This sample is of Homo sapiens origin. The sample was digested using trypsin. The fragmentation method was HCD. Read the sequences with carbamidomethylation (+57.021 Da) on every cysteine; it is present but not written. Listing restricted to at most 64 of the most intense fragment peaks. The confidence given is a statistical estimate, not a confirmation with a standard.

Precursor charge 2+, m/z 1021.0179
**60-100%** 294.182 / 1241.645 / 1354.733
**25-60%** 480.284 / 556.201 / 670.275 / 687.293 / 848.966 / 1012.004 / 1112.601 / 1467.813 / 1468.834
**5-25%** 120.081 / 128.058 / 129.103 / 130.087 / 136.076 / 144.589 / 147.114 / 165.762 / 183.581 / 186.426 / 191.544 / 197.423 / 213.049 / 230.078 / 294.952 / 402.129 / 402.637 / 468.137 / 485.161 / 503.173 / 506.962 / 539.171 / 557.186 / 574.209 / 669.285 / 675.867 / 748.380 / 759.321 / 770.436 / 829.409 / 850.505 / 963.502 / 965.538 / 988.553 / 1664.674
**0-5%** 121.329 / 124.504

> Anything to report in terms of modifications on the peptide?
Yes. The peptide carries the following: deamidation on N3.

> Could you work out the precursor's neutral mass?
Neutral mass: 2040.021 Da; formula: (m/z − 1.00728) × 2.

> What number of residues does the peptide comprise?
18 residues in total.

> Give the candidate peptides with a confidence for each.
DNN(deam)GTALLEFDKELSVFK [98%]

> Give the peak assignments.
immonium F 120.081 | y1-H2O 129.103 | y1-NH3 130.087 | y1 147.114 | b2-NH3 213.049 | b2 230.078 | y2 294.182 | b4 402.129 | y4 480.284 | b5-H2O 485.161 | b5 503.173 | b6-H2O 556.201 | b6-NH3 557.186 | b6 574.209 | b7-H2O 669.285 | b7-NH3 670.275 | b7 687.293 | y15++ 848.966 | y7 850.505 | y17++ 963.502 | y8 965.538 | prec-H2O++ 1012.004 | y9 1112.601 | y10 1241.645 | y11 1354.733 | y12 1467.813

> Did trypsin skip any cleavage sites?
After K12; 1 in total.